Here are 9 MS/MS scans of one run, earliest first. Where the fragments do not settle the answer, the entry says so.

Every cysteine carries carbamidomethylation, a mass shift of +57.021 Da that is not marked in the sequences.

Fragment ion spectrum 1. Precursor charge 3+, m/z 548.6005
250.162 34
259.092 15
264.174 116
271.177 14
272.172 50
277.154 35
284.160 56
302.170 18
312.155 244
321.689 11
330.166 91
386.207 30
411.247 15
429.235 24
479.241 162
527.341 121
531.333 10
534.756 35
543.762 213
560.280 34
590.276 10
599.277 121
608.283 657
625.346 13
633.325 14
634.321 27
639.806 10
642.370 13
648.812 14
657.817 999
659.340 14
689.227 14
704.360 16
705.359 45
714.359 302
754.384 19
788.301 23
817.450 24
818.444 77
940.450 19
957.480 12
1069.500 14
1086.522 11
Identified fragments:
- y2, 272.17
- y4, 527.34
- y4^2, 264.17
- y5, 642.37
- y5^2, 321.69
- y6^2, 386.21
- y8, 957.48
- y8^2, 479.24
- y9, 1086.52
- y9^2, 543.76
- y10^2, 608.28
- y11^2, 657.82
- y12^2, 714.36
- b3, 330.17
- b4, 429.24
- y3-NH3, 411.25
- y5-NH3, 625.35
- y6-NH3, 754.38
- y8-NH3, 940.45
- y9-NH3, 1069.50
- y9-H2O^2, 534.76
- y10-H2O^2, 599.28
- y11-H2O^2, 648.81
- y12-H2O^2, 705.36
- b3-H2O, 312.16
- a3, 302.17
- internal-EE, 259.09
Best hit: DTIVEEGEEDVRPR (99%)
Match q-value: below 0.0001
Measured neutral mass: 1642.780 Da
Order not shown by the fragments: D1-T2, G7-E8, V11-R12, P13-R14

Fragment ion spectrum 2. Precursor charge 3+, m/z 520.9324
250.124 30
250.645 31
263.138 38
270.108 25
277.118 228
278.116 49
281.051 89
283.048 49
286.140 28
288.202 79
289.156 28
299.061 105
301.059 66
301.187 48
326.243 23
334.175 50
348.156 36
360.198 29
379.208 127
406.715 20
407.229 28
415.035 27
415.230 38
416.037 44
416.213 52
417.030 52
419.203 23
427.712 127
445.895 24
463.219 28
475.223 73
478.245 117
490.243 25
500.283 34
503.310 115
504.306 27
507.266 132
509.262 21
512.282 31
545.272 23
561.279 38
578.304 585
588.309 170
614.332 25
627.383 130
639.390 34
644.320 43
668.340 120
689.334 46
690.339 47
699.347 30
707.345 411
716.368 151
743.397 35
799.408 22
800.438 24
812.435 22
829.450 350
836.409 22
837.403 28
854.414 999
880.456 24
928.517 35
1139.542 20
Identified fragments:
- y4, 416.21
- y6, 644.32
- y7, 743.40
- y8, 880.46
- y10, 1139.54
- y12^2, 668.34
- y12^3, 445.90
- y13^3, 478.25
- y10-H2O^2, 561.28
- b10-NH3^2, 507.27
Best hit: AGPPVQMHVLDGPDK (90%)
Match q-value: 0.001
Measured neutral mass: 1559.775 Da
Order not shown by the fragments: A1-G2, P4-V5, Q6-M7, L10-D11, G12-K15
Likely co-fragmented peptide: IVLQIDNAR, 2+, precursor 521.31. Ions: b3 326.24, y3 360.20, y4 475.22, y5 588.31, y6 716.37, y7 829.45, y8 928.52

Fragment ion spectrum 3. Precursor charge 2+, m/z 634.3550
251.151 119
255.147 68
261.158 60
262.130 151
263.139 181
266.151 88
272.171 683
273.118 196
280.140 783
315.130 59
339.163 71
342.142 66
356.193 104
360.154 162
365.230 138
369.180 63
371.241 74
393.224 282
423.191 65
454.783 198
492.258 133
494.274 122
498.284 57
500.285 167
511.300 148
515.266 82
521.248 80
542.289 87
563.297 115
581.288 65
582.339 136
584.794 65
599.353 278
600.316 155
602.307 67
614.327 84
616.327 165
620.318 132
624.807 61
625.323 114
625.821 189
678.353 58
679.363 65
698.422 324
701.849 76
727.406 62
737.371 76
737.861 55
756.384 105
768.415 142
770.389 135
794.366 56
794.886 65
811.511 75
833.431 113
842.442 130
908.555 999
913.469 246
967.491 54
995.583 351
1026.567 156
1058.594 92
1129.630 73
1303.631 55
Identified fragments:
- y2, 272.17
- y3, 371.24
- y4, 500.29
- y5, 599.35
- y6, 698.42
- y7, 811.51
- y8, 908.56
- y8^2, 454.78
- y9, 995.58
- b3, 273.12
- b4, 360.15
- b8, 768.42
- y2-NH3, 255.15
- b4-H2O, 342.14
Best hit: SGQSPIVVEVPR (99%)
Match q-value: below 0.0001
Measured neutral mass: 1266.695 Da
Order not shown by the fragments: S1-Q3, P11-R12
Likely co-fragmented peptide: NQIADLVGADPR, 2+, precursor 634.83. Ions: b3 356.19, y6 614.33, y7 727.41, y8 842.44, y10 1026.57

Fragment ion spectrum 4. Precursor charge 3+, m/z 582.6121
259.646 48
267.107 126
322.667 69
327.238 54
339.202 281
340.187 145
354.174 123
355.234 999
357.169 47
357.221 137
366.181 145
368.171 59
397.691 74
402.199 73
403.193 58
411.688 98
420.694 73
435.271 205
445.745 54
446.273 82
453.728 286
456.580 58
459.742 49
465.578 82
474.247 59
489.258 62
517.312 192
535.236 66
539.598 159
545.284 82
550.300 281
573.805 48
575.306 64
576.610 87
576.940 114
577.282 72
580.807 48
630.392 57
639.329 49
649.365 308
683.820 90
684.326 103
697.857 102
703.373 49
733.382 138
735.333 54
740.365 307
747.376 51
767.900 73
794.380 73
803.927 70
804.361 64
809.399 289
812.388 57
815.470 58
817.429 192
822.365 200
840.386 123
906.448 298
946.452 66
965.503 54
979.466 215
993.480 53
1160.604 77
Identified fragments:
- y3, 435.27
- y4, 550.30
- y5, 649.37
- y6, 809.40
- y7, 906.45
- y7^2, 453.73
- y8, 993.48
- y11^2, 683.82
- y12^2, 740.37
- y13^3, 539.60
- b2, 267.11
- b7, 840.39
- b7^2, 420.69
- b4-H2O^2, 259.65
- b5-H2O, 575.31
- b6-H2O, 735.33
- b6-H2O^2, 368.17
- b7-H2O, 822.37
- b7-H2O^2, 411.69
- a7, 812.39
- precursor-H2O^3, 576.61
- precursor-NH3^3, 576.94
- y11^2 13C, 684.33
Best hit: EHLRGCSPCVDFLR (99%)
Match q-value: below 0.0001
Measured neutral mass: 1744.814 Da
Order not shown by the fragments: R4-C6, F12-R14

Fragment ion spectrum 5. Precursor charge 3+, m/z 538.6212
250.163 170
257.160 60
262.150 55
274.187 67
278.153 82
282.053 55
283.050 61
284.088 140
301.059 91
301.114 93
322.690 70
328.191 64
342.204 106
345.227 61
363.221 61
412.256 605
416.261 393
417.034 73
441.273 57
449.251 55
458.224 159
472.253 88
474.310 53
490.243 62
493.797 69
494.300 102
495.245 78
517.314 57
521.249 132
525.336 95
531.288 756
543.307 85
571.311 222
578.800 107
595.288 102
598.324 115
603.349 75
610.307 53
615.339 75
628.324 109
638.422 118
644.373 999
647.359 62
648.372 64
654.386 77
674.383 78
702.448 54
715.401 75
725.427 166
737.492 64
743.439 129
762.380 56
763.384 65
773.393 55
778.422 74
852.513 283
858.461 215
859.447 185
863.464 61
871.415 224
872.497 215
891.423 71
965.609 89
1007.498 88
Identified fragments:
- y2, 274.19
- y3, 345.23
- y4, 416.26
- y5, 531.29
- y6, 644.37
- y6^2, 322.69
- y7, 743.44
- y8, 858.46
- b4, 458.22
- b5, 571.31
- b6, 628.32
- b8, 871.42
- y2-NH3, 257.16
- y7-H2O, 725.43
- y7-H2O^2, 363.22
- internal-GQD, 301.11
Best hit: IQTDIGQDVIDAAVR (99%)
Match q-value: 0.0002
Measured neutral mass: 1612.842 Da
Order not shown by the fragments: I1-D4, V14-R15

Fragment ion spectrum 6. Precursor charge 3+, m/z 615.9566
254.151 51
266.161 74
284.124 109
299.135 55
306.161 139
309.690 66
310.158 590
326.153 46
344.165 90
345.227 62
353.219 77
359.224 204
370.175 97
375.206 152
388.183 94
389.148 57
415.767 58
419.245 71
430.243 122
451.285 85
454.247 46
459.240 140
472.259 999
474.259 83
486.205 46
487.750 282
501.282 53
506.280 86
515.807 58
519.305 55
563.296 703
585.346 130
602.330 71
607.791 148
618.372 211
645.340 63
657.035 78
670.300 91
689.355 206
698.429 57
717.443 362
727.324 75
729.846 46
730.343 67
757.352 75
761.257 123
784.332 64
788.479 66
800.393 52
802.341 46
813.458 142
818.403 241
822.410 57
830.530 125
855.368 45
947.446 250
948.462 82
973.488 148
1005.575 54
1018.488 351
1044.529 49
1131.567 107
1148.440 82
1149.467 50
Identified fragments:
- y3, 375.21
- y4, 472.26
- y5, 585.35
- y6, 698.43
- y7, 813.46
- y8, 973.49
- y9, 1044.53
- y13^2, 729.85
- b5, 388.18
- b9, 802.34
- b12, 1148.44
- y4-H2O, 454.25
- b4-H2O, 299.14
- b5-H2O, 370.18
- b9-H2O, 784.33
- b10-H2O, 855.37
- internal-PAD, 284.12
- internal-PPM, 326.15
- internal-CDL, 389.15
- internal-PADMA, 486.21
- y13^2 13C, 730.34
Best hit: ASGTAPADMACDLLPPMK (90%)
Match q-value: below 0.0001
Measured neutral mass: 1844.848 Da
Order not shown by the fragments: A1-A5, P6-M9, P16-K18
Likely co-fragmented peptide: KHPGVVVIAEESTAWPK, 3+, precursor 616.67. Ions: b2 266.16, y3 430.24, y4 501.28, b5 519.31, y5 602.33, b6 618.37, b7 717.44, y7 818.40, b8 830.53, y8 947.45, y9 1018.49, y10 1131.57

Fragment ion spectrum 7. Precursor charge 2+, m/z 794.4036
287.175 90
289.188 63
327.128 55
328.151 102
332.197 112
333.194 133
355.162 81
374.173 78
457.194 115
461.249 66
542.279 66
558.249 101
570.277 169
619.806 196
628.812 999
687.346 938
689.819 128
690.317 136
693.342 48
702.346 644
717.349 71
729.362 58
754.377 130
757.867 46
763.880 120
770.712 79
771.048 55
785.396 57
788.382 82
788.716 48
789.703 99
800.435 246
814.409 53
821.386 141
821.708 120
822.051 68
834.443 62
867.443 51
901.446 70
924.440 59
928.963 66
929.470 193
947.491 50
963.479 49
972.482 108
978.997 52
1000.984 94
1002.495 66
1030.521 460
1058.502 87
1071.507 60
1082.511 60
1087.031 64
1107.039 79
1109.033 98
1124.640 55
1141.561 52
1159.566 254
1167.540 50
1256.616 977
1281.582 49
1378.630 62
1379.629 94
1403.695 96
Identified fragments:
- y2, 333.19
- y3, 461.25
- y5, 687.35
- y6, 800.44
- y7, 929.47
- y8, 1030.52
- y9, 1159.57
- y10, 1256.62
- y10^2, 628.81
- y11, 1403.70
- y11^2, 702.35
- b3, 332.20
- b7, 788.38
- y9-H2O, 1141.56
- y10-H2O^2, 619.81
- y11-H2O^2, 693.34
- precursor-H2O^2, 785.40
- internal-PET, 328.15
- internal-PEQ, 355.16
- internal-FPE, 374.17
- internal-PETE, 457.19
- internal-PETEL, 570.28
Best hit: AIFPETELPEQWK (99%)
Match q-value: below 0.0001
Measured neutral mass: 1586.793 Da
Order not shown by the fragments: A1-I2, P9-E10, W12-K13
Likely co-fragmented peptide: DAQKDPVFTPNDDAYDWLAAK, 3+, precursor 794.04. Ions: y3 289.19, b5 558.25, b7 754.38, b8 901.45, b9 1002.50, y10 1167.54, y11 1281.58, y12 1378.63

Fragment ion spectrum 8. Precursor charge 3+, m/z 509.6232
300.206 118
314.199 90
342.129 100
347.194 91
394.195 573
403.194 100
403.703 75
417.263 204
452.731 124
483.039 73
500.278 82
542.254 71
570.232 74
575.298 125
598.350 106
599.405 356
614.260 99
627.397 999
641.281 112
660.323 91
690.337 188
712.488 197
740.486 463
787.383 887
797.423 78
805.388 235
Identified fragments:
- y3, 347.19
- y5, 575.30
- y6, 690.34
- y7, 787.38
- y7^2, 394.20
- b3, 417.26
- b5, 627.40
- b5^2, 314.20
- b6, 740.49
- a5, 599.41
- a6, 712.49
- internal-PDE, 342.13
- internal-PDEVEA, 641.28
Best hit: FRLPILPDEVEAK (99%)
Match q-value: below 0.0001
Measured neutral mass: 1525.848 Da
Order not shown by the fragments: F1-L3, P4-I5, E9-V10, E11-K13

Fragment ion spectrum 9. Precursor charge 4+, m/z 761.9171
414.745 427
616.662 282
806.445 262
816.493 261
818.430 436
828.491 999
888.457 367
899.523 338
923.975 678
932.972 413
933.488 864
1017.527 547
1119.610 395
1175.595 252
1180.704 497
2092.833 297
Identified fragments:
- y8, 828.49
- y8^2, 414.75
- y9, 899.52
- y12, 1180.70
- b15^2, 818.43
- b18^2, 932.97
- b17-H2O^2, 888.46
- b18-H2O^2, 923.98
Best hit: HISGEPFDVLRGDVIASAPALAPALLSEAK (60%)
Measured neutral mass: 3043.639 Da

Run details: Sample origin: Myxococcus xanthus. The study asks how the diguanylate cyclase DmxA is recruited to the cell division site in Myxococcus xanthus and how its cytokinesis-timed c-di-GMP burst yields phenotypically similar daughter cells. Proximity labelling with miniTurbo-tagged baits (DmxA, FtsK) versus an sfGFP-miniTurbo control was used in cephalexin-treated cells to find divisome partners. Cells with biotin 100 µM and cephalexin 35 µg/ml for 4 h; RIPA lysis, streptavidin bead enrichment, on-bead trypsin digest, C18 desalting; nanoLC C18 40 min gradient, Orbitrap Exploris 480, data-dependent acquisition. Digestion protease: trypsin. MS instrument: Orbitrap Exploris 480 | fragmentation: HCD.